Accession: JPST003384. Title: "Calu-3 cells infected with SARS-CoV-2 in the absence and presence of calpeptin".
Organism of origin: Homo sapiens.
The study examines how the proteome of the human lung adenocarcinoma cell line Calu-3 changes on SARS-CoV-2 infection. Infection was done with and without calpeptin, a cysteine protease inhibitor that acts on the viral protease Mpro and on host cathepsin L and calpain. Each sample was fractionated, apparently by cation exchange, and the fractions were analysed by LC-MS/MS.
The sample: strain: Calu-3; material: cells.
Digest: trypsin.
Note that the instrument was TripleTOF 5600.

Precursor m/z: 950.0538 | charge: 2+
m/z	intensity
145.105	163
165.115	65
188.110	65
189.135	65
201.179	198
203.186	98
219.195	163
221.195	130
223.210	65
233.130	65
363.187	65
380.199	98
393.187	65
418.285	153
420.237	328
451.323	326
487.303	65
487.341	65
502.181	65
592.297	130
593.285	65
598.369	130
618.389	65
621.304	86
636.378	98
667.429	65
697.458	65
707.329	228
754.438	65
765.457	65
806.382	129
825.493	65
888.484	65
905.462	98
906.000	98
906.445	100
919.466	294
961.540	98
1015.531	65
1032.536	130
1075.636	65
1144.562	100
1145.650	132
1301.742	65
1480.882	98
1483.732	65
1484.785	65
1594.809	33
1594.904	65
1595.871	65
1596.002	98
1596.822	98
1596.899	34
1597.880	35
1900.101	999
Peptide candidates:
- (itraq8)-DGDDVIIIGVFK(itraq8)	very strong
Monoisotopic mass: 1898.0974 Da; Cleavages seen: 10 of 11; From protein: Protein disulfide-isomerase A4 (PDIA4, P13667); Protein's organism: Homo sapiens; Measured neutral mass: 1898.093 Da
Assignments:
420.24,b(1)
451.32,y(1)
919.47,b(6)
707.33,b(4)
1145.65,b(8)
592.30,b(3)
1032.54,b(7)
806.38,b(5)
697.46,y(3)
1301.74,b(10)